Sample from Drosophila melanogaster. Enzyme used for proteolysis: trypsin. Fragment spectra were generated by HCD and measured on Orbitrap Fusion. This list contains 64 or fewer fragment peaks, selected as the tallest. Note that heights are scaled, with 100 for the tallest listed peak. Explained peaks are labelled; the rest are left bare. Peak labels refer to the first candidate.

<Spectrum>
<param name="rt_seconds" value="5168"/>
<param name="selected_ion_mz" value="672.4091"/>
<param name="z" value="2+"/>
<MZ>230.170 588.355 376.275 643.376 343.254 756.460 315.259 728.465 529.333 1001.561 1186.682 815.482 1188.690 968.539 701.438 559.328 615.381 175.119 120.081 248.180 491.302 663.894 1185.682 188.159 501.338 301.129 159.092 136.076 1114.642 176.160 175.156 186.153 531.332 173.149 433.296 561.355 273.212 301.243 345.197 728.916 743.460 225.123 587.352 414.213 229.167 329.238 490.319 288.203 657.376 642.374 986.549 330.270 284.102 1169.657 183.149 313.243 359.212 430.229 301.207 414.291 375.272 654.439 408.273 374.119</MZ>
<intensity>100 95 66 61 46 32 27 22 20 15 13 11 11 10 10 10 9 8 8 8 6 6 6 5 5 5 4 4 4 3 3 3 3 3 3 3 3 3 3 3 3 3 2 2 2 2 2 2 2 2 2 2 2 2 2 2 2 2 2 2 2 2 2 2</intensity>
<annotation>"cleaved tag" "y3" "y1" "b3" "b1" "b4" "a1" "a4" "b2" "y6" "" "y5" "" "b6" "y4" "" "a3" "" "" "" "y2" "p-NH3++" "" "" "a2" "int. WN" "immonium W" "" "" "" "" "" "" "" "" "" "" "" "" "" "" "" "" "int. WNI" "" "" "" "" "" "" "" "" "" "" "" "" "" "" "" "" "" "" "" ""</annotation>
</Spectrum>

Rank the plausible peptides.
{"[+229.1629]-LWNIPDK[+229.1629]": 0.99}

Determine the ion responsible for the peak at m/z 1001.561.
At m/z 1001.561 the ion is y6, which denotes the last 6 residues (WNIPDK), charge 1+.

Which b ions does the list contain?
b1, b2, b3, b4 and b6.